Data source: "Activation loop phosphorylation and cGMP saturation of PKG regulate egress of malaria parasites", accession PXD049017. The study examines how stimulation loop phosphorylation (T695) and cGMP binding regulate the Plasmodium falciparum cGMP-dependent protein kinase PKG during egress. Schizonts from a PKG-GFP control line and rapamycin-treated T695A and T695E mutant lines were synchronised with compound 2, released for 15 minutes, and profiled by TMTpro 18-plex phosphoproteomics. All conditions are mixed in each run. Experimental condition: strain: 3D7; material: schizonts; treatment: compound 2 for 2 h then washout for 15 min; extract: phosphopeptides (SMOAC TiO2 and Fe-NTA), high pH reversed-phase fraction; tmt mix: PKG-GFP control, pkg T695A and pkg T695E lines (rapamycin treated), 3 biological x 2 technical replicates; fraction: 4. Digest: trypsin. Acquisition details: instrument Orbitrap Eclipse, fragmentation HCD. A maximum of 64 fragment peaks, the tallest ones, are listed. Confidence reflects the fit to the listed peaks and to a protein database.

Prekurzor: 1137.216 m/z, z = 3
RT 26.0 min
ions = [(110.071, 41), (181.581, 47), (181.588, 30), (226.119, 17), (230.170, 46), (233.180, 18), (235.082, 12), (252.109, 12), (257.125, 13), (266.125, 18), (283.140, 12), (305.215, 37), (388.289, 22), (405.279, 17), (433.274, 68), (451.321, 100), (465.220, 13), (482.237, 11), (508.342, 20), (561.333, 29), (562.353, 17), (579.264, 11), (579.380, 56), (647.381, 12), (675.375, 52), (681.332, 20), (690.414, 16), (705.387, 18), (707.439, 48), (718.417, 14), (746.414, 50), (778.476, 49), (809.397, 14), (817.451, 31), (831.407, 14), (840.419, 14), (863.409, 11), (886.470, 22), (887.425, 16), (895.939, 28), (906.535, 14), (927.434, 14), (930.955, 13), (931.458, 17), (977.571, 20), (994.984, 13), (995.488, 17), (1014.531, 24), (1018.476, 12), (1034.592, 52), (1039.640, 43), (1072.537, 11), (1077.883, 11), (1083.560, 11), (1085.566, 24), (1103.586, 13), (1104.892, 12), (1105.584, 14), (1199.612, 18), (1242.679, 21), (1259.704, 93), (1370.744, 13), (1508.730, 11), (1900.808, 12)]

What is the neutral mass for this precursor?
The calculation (m/z − 1.00728) × 3 returns 3408.626 Da.

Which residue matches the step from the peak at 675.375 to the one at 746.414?
The residue matching the gap of 71.039 is alanine (A), residue mass 71.037.

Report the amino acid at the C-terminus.
Lysine, symbol K.

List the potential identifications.
[TMTpro]-QQNAAS[Phospho]QANQM[Oxidation]NHQAQPQGAQAQQK[TMTpro]
Assignment confidence: almost certain

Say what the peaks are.
* 110.07 = H immonium
* 226.12 = int. QP
* 252.11 = int. NH
* 257.13 = int. QQ
* 266.13 = int. HQ
* 283.14 = int. PQG
* 305.22 = intact tag
* 405.28 = a_1
* 433.27 = b_1
* 451.32 = y_1
* 465.22 = int. HQAQ
* 482.24 = int. PQGAQ
* 561.33 = b_2
* 562.35 = y_2-NH3
* 579.38 = y_2
* 647.38 = a_3
* 675.38 = b_3
* 690.41 = y_3-NH3
* 707.44 = y_3
* 718.42 = a_4
* 746.41 = b_4
* 778.48 = y_4
* 817.45 = b_5
* 863.41 = b_13-H3PO4++
* 886.47 = b_6-H3PO4
* 906.54 = y_5
* 927.43 = b_14-H3PO4++
* 977.57 = y_6
* 1014.53 = b_7-H3PO4
* 1034.59 = y_7
* 1085.57 = b_8-H3PO4
* 1199.61 = b_9-H3PO4
* 1242.68 = y_9-NH3
* 1259.70 = y_9
* 1370.74 = y_10-NH3

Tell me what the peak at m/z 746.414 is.
It is b_4 at m/z 746.414: the first 4 residues (QQNA), charge 1+.

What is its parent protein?
Polyadenylate-binding protein (PF3D7_1224300, Q8I5H4), residues 727 to 751.